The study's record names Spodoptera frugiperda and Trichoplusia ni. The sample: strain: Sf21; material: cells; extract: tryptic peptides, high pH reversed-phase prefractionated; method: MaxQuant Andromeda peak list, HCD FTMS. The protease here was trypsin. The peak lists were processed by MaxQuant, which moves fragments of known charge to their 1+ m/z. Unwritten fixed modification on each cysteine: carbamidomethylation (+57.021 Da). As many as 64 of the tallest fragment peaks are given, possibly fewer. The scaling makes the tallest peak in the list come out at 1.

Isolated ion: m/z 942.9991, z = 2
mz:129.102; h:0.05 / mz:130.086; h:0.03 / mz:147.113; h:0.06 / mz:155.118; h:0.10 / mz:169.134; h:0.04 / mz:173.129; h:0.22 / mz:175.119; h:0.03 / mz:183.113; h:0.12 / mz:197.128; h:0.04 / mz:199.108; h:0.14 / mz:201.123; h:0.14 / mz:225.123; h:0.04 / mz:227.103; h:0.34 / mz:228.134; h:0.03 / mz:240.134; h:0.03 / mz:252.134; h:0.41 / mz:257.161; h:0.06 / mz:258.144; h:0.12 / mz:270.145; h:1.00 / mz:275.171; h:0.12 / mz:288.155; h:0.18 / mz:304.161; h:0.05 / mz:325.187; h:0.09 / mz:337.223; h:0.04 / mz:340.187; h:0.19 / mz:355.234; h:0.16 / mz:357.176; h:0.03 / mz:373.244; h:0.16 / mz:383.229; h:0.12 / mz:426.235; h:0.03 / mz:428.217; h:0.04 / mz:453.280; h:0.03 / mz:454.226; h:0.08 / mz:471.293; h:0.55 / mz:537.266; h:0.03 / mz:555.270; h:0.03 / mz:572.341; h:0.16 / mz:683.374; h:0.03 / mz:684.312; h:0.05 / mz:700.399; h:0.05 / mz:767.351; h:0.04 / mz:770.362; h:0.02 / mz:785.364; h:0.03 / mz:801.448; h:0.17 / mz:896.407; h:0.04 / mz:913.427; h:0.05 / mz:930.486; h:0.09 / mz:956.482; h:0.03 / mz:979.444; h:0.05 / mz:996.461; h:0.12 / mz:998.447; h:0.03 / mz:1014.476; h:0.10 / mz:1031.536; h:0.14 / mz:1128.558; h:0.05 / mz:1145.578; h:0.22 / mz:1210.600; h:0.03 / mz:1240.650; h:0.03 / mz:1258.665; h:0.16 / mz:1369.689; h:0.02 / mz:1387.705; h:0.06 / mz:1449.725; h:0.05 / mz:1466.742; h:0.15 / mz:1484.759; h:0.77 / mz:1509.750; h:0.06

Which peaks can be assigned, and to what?
129.102,y1-H2O
130.086,y1-NH3
147.113,y1
169.134,int PV-CO
173.129,a2
183.113,b2-H2O
197.128,int PV
199.108,int TP
201.123,b2
227.103,int PE
228.134,int LN
257.161,y2-H2O
258.144,y2-NH3
270.145,b3-H2O
275.171,y2
288.155,b3
325.187,int PVQ
340.187,int IPE
357.176,int ELN
383.229,b4-H2O
426.235,int QTPV
428.217,int TQTP
453.280,y4-H2O
471.293,y4
572.341,y5
683.374,y6-NH3
700.399,y6
801.448,y7
930.486,y8
1031.536,y9
1128.558,y10-NH3
1145.578,y10
1240.650,y11-H2O
1258.665,y11
1369.689,y12-H2O
1387.705,y12
1466.742,y13-H2O
1484.759,y13

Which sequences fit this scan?
LSSIPELNTETQTPVQK - high

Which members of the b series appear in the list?
b2 and b3.

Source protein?
SFRICE_009171 (SFRICE_009171, A0A2H1WFR9, Spodoptera frugiperda), residues 75 to 91 (not unique: other genes encoding it, 1).

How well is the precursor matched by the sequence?
Computed m/z 942.9993, giving -0.2 ppm error.

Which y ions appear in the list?
y1, y2, y4, y5, y6, y7, y8, y9, y10, y11, y12 and y13.